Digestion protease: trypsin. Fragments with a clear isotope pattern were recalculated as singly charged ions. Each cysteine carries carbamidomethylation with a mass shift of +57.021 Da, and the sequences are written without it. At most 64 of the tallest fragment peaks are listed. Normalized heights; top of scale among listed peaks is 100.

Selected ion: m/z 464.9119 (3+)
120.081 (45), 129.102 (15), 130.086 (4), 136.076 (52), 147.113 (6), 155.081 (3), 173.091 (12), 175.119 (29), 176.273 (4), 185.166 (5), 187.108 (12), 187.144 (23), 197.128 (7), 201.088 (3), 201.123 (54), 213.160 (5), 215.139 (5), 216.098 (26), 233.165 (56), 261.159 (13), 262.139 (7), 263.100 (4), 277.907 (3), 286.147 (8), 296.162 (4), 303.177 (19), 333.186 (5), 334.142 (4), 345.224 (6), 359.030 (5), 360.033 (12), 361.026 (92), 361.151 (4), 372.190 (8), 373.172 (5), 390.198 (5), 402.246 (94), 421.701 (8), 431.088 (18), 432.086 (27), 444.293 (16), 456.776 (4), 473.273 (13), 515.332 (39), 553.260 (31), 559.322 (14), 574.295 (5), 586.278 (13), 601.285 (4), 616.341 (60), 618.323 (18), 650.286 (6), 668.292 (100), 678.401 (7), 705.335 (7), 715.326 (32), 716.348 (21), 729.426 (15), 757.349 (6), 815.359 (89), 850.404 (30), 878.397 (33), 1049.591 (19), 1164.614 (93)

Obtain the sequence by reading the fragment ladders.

The precursor is at m/z 464.9119, its charge is 3+, and its neutral mass is 1391.714 Da.

y-ion series, C-terminus onward, starting at 19.018 (water plus a proton):
y1 175.119: +156.101 = R
y2 303.177: +128.058 = Q
y3 402.246: +99.069 = V
y4 515.332: +113.086 = L/I
y5 678.401: +163.069 = Y
y 1049.591: +371.190 = a gap, left open
y 1164.614: +115.023 = D
Spacing between the final y ion and MH+: 228.11 = tentatively D + L/I, or E + V, or M + P, order unknown

b-ion series, N-terminus onward, starting at 1.007 (a proton):
b 601.285: +600.278 = a gap, left open
b 715.326: +114.041 = N
b 878.397: +163.071 = Y

From b 601.285, y 1049.591 and the neutral mass: 257.15 = tentatively E + K, or R + T, order unknown

So far the sequence reads <228.11>D<257.15>NYLVQR, with masses in place of the unread parts. Read L as L or I.

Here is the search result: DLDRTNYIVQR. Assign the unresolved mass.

The gap of 228.11 is DL, calculated 228.111.
The gap of 257.15 is RT, calculated 257.149.
Its calculated mass is 1391.716 Da, and the precursor gives 1391.714.

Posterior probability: 99%
Matched peaks:
* 136.076 = Y immonium
* 175.119 = y1
* 201.123 = a2
* 286.147 = y2-NH3
* 303.177 = y2
* 402.246 = y3
* 515.332 = y4
* 574.295 = y9-NH3²⁺
* 601.285 = b5
* 678.401 = y5
* 715.326 = b6
* 850.404 = a7
* 878.397 = b7
* 1049.591 = y8
* 1164.614 = y9